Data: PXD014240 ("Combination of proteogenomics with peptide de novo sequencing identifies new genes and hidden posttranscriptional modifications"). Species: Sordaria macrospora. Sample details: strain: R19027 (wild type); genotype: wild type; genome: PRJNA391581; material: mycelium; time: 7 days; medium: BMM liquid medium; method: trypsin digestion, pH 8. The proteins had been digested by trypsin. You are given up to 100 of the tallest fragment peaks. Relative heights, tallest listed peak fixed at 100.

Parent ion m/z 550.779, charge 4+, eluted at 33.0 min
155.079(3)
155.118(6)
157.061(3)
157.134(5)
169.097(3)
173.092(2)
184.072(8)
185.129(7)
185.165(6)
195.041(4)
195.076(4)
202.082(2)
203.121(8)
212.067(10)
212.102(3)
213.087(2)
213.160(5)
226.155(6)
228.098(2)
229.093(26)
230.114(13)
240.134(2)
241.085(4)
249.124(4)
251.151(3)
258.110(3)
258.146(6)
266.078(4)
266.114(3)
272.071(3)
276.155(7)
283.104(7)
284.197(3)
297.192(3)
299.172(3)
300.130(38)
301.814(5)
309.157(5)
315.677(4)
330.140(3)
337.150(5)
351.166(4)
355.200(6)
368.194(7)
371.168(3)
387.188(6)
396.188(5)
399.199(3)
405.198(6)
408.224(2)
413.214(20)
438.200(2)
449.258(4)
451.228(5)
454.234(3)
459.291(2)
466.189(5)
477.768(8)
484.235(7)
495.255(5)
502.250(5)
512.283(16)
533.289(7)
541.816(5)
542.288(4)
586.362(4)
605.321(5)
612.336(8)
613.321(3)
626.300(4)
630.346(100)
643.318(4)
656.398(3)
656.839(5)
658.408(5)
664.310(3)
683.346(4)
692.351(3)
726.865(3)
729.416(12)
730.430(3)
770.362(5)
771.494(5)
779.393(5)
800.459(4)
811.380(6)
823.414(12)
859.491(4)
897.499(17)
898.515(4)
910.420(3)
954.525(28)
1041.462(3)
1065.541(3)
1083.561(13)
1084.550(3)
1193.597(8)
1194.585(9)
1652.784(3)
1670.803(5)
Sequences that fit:
1. NNAIVMSSATQEGPAVPKEEK, probability 99%
Mods: none; Matched intensity: 68%; Bonds covered: 16 of 20; From protein: Uncharacterized protein (SMACR_01839, A0A8S9A0M4); Residues: 22-42; Measured neutral mass: 2199.087 Da
Peak assignments: 630.346 = y5; 300.130 = b3; 954.525 = y9; 229.093 = b2; 413.214 = b4; 897.499 = y8; 512.283 = b5; 1083.561 = y10; 230.114 = TQ internal; 729.416 = y6; 212.067 = b2-NH3; 1194.585 = y11-NH3; 477.768 = y9 2+; 612.336 = y5-H2O; 276.155 = y2; 283.104 = b3-NH3; 185.129 = AI internal; 533.289 = y4; 185.165 = IV-CO internal; 226.155 = PK internal; 258.146 = y2-H2O; 355.200 = PKE internal; 405.198 = y3; 387.188 = y3-H2O; 157.134 = AI-CO internal; 495.255 = b5-NH3; 656.839 = y12 2+; 213.160 = IV internal; 1670.803 = y16-H2O; 779.393 = y15 2+; 396.188 = b4-NH3; 643.318 = b6; 542.288 = y10 2+; 626.300 = b6-NH3; 800.459 = y7; 449.258 = y8 2+; 683.346 = y13-H2O 2+; 315.677 = y5 2+; 726.865 = y14-H2O 2+; 212.102 = TQ-H2O internal; 258.110 = QE internal; 299.172 = NAI internal; 169.097 = PA internal; 613.321 = y5-NH3; 284.197 = AIV internal; 692.351 = y13 2+; 173.092 = AT internal